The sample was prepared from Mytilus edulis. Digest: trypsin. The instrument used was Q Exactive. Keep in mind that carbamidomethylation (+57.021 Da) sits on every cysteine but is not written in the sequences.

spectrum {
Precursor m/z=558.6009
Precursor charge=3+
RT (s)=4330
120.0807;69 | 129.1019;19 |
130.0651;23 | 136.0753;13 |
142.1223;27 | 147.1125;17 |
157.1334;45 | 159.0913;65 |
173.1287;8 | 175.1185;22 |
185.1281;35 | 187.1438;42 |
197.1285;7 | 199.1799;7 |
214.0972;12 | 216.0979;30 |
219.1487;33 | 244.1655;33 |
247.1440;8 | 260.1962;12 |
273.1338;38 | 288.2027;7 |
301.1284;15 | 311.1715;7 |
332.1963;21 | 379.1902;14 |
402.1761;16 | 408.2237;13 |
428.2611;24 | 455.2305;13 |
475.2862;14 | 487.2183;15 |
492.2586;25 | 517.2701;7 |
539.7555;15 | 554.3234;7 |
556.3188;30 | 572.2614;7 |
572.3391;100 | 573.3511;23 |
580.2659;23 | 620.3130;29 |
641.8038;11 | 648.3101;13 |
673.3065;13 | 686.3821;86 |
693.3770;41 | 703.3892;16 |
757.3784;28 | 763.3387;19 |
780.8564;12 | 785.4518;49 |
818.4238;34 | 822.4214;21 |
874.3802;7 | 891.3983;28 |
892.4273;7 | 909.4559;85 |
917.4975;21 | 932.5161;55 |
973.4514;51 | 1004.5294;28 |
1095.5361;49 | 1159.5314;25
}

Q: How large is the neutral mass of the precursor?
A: Applying (m/z − 1.00728) × 3 yields 1672.781 Da.

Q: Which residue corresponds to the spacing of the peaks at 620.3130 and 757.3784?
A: The observed gap, 137.0654, agrees with the residue mass of histidine (H), 137.0589.

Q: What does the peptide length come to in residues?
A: Peptide length = 13 residues.

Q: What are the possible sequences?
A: ITNWWSEHQGM[+15.9949]LR
Confidence: 99%

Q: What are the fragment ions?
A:
159.0913 imm W
175.1185 y1
187.1438 a2
197.1285 b2-H2O
288.2027 y2
311.1715 b3-H2O
379.1902 y6²⁺
402.1761 internal TNW
428.2611 y4-CH4SO
487.2183 y11³⁺
492.2586 y4
556.3188 y5-CH4SO
580.2659 y9²⁺
620.3130 y5
673.3065 y10²⁺
693.3770 y6-CH4SO
757.3784 y6
780.8564 y12²⁺
822.4214 y7-CH4SO
909.4559 y8-CH4SO
973.4514 y8
1095.5361 y9-CH4SO
1159.5314 y9
Probable second peptide in the scan: ALFVNPGGTIK (2+, m/z 558.83): y1 147.1125, b2 185.1281, y2 260.1962, b3 332.1963, y5 475.2862, y6 572.3391, y7 686.3821, y8 785.4518, y9 932.5161